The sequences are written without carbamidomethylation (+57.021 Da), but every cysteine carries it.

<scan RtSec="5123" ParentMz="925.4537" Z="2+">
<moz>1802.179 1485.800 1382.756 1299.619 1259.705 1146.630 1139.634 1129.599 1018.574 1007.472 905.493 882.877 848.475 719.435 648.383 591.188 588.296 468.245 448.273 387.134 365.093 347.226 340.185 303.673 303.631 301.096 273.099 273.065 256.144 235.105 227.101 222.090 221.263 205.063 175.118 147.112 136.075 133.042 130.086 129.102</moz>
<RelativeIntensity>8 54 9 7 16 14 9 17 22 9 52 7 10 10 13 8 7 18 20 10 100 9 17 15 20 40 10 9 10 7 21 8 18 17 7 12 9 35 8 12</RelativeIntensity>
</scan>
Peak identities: y1 +K 147.112, y3 +SL 347.226, y4 +T 448.273, y6 +SI 648.383, y7 +A 719.435, y8 +E 848.475, y9 +G 905.493, y10 +I 1018.574, y11 +Q 1146.630, y12 +L 1259.705, y14 +PE 1485.800, b2 +M[+15.9949]G 205.063, b3 +C 365.093, b5 +PE 591.188, y1-18 129.102, y1-17 130.086, y11-17 1129.599, b3-64 301.096, internal PE 227.101, internal PEL 340.185, internal CPE 387.134, internal PELQ 468.245, imm C(cam) 133.042
First choice: M[+15.9949]GCPELQIGEASITSLK
Probability correct: 0.99
PTMs: oxidation on M1 | Monoisotopic mass: 1848.8961 Da | Precursor error: -1.8 ppm | Bonds covered: 12 of 16 | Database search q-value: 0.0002 | Protein's organism: Homo sapiens | Precursor neutral mass: 1848.893 Da

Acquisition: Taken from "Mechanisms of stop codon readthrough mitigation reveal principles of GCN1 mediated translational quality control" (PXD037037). Organisms in this study: Caenorhabditis elegans and Homo sapiens. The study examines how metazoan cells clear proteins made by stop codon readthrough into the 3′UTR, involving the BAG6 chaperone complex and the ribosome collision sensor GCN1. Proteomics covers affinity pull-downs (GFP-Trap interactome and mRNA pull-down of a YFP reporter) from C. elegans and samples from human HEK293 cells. enzyme=trypsin. Instrument: Q Exactive HF, HCD.